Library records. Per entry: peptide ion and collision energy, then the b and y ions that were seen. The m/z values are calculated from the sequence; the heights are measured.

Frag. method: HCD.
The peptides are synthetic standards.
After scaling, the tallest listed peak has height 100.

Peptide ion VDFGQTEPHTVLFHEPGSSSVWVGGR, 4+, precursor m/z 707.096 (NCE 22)
215.103 44 b2
289.162 12 y3
362.171 6 b3
388.230 12 y4
544.778 25 y11 2+
574.310 19 y5
683.682 19 y19 3+
689.325 6 b19 3+
760.378 19 y21 3+
803.065 12 y22 3+
822.072 50 y23 3+
869.415 12 b15 2+
871.094 100 y24 3+
909.437 44 y25 3+
1088.548 12 y11
1126.535 6 b21 2+

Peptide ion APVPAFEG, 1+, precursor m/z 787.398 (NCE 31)
169.097 7 b2
268.166 5 b3
352.150 9 y3
365.218 3 b4
436.255 6 b5
520.240 100 y5
583.324 9 b6
619.309 4 y6
712.366 7 b7
716.361 1 y7

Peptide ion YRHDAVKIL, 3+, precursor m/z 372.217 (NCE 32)
132.102 47 y1
229.119 17 b3 2+
245.186 6 y2
286.632 73 b4 2+
320.172 36 b2
322.151 51 b5 2+
371.685 4 b6 2+
373.281 10 y3
435.733 4 b7 2+
457.231 22 b3
472.349 4 y4
492.275 13 b8 2+
572.258 74 b4
643.295 100 b5
742.363 79 b6
870.458 20 b7

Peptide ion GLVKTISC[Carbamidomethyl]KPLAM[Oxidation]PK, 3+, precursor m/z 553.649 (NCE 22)
147.113 4 y1
171.113 14 b2
244.166 9 y2
270.181 8 b3
336.691 33 y6 2+
400.739 5 y7 2+
462.238 4 y4
480.754 3 y8 2+
494.286 23 b9 2+
499.324 3 b5
524.270 6 y9 2+
542.813 4 b10 2+
575.322 4 y5
580.812 6 y10 2+
612.408 12 b6
631.336 23 y11 2+
672.375 100 y6
695.383 24 y12 2+
699.440 6 b7
708.391 6 b13 2+
744.917 17 y13 2+
859.471 23 b8
987.566 6 b9

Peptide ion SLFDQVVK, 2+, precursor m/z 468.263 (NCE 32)
147.113 9 y1
201.123 25 b2
246.181 15 y2
345.250 9 y3
368.205 4 y6 2+
473.308 15 y4
588.335 28 y5
735.404 100 y6

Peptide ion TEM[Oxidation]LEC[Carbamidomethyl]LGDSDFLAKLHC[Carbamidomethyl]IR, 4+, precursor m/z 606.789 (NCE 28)
175.119 4 y1
231.098 6 b2
378.133 8 b3
448.234 4 y3
449.258 4 y7 2+
453.912 4 y11 3+
491.217 7 b4
492.254 4 y12 3+
505.800 8 y8 2+
511.261 6 y13 3+
548.956 3 y14 3+
579.334 16 y9 2+
585.293 9 y4
602.299 5 y15 3+
620.260 13 b5
636.848 15 y10 2+
680.364 28 y11 2+
683.008 1 y17 3+
698.377 8 y5
732.020 1 y18 3+
737.877 27 y12 2+
766.388 100 y13 2+
780.290 20 b6
822.930 17 y14 2+
826.472 4 y6
897.509 6 y7
902.945 7 y15 2+
967.467 4 y16 2+